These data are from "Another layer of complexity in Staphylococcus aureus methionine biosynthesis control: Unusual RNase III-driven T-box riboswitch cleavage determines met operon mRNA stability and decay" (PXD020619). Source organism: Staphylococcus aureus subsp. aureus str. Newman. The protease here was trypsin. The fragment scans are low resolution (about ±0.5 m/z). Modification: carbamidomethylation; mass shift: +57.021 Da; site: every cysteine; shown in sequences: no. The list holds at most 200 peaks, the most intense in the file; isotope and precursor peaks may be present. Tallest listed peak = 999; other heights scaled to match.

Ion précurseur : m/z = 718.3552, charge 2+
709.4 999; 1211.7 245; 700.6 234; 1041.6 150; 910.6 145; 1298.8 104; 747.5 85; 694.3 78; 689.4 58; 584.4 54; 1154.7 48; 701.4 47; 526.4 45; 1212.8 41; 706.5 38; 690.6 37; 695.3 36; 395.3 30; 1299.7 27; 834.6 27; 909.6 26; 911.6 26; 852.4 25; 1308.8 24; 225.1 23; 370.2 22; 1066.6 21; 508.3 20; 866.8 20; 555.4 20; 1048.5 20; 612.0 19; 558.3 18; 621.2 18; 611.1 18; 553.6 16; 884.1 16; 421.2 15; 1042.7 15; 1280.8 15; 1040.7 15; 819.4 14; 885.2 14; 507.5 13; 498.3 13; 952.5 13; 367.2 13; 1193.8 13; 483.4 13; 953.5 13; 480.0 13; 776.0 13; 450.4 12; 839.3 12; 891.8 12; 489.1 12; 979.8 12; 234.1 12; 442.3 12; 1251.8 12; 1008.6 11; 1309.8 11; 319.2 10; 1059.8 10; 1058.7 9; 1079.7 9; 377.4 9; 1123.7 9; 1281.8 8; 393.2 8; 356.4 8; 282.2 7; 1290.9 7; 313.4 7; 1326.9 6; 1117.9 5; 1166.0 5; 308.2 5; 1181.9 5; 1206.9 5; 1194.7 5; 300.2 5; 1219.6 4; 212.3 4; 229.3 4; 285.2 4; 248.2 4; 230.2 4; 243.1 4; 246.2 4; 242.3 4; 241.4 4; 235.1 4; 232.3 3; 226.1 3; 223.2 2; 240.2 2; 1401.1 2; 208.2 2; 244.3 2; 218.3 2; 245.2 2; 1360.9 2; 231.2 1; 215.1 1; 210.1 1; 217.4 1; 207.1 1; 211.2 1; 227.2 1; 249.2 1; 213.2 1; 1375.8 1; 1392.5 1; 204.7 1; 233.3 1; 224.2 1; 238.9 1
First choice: HSGLMYYTIGQR(+10.01)
Probability: 99%
Backbone bonds with an ion: 8 of 11 | Protein match: tRNA-specific 2-thiouridylase MnmA (mnmA, A6QHG3) | Species: Staphylococcus aureus | Measured neutral mass: 1434.696 Da | Stretches of unproven order: T8-I9, G10-R12
Ions assigned: 370.2 y_3; 584.4 y_5; 747.5 y_6; 910.6 y_7; 1041.6 y_8; 1154.7 y_9; 1211.7 y_10; 1298.8 y_11; 225.1 b_2; 395.3 b_4; 526.4 b_5; 689.4 b_6; 852.4 b_7; 1066.6 b_9; 508.3 b_5-H2O; 709.4 p-H2O++; 911.6 y_7 isotope; 1042.7 y_8 isotope; 1212.8 y_10 isotope; 1299.7 y_11 isotope